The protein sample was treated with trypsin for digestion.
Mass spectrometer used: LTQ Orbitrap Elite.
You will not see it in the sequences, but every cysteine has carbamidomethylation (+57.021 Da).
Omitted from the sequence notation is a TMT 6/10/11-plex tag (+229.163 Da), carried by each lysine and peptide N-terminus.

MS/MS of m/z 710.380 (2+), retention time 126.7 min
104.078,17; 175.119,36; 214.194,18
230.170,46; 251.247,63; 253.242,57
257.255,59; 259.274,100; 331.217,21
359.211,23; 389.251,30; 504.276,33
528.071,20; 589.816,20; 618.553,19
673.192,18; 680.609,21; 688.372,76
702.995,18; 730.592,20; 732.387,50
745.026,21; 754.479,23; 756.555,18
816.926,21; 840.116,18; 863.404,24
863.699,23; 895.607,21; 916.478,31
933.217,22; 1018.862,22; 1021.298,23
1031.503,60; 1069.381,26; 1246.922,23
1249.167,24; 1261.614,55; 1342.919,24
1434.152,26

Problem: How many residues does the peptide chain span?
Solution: The peptide has 10 residues.

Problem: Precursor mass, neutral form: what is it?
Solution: Using (m/z − 1.00728) × 2, the mass is 1418.745 Da.

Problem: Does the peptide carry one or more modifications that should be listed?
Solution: No modifications to list.

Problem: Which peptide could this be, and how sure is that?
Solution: ELTDIDDITR
Reliability: almost certain
Competing matches: none

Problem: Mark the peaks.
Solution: 688.372 b4, 1031.503 b7, 732.387 y6, 230.170 cleaved tag, 175.119 y1, 504.276 y4, 916.478 b6, 389.251 y3, 359.211 b1, 331.217 a1

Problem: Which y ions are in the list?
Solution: y1, y3, y4 and y6.

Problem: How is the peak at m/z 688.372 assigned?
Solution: Ion b4 is the peak at m/z 688.372: the first 4 residues (ELTD), charge 1+.

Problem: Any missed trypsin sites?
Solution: No site was missed.

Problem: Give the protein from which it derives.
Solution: B box-type domain-containing protein (MGAL_10B024173, A0A8B6HAZ9), residues 413 to 422.